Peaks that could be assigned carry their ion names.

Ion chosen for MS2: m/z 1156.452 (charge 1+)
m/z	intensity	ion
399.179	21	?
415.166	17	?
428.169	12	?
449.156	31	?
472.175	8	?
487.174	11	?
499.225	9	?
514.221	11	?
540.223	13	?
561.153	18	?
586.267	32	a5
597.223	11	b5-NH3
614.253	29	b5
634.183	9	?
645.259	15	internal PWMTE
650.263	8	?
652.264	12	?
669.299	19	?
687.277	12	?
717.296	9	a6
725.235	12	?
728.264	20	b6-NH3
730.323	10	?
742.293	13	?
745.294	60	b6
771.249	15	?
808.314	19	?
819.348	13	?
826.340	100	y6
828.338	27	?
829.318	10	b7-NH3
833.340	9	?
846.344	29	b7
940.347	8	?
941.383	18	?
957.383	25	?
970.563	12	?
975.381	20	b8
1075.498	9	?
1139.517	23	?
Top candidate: SENPWMTEY
Probability: 99%
Other possibilities: none
Modified residues: none
Share of listed intensity explained: 44%
Cleavages seen: 5 of 8
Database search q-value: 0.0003
Source protein: Centriole, cilia and spindle-associated protein (CCSAP, Q6IQ19)
Organism: Homo sapiens
Neutral mass: 1155.445 Da

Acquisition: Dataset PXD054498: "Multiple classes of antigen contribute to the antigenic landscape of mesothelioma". The sample material stems from Homo sapiens. Sample details: material: pleural effusion cells; clinical group: epithelioid malignant pleural mesothelioma; extract: HLA class I peptides (W6/32 immunoprecipitation). Measurement was carried out with no protease digestion. Acquired on Bruker Daltonics timsTOF series.